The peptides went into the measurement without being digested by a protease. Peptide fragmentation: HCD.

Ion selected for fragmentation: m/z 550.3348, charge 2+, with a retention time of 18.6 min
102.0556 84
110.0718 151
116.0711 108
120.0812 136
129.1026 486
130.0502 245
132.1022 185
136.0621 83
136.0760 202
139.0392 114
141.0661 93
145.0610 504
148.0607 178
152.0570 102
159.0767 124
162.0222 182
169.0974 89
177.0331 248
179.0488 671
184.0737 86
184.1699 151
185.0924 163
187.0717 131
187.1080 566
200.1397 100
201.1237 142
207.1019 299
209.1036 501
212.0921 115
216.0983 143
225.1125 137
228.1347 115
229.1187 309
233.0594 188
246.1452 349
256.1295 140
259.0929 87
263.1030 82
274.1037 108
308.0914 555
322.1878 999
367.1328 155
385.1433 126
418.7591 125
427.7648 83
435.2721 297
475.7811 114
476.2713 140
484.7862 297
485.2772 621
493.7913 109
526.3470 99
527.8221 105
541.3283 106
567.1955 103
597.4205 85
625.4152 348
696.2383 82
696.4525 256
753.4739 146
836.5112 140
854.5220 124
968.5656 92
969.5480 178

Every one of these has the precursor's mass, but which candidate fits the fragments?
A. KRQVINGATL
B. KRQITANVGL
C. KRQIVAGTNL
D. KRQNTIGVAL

KRQIVAGTNL, candidate C. The b and y ion matches total 4 for A, 4 for B, 10 for C and 3 for D.

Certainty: near certain
Explained peaks:
246.1452	y2
625.4152	b5
229.1187	y2-NH3
484.7862	b9²⁺
696.4525	b6
132.1022	y1
753.4739	b7
476.2713	b9-NH3²⁺
836.5112	b8-H2O
418.7591	b8-H2O²⁺
854.5220	b8
228.1347	y2-H2O
475.7811	b9-H2O²⁺
541.3283	prec-H2O²⁺
526.3470	b4
968.5656	b9
597.4205	a5
427.7648	b8²⁺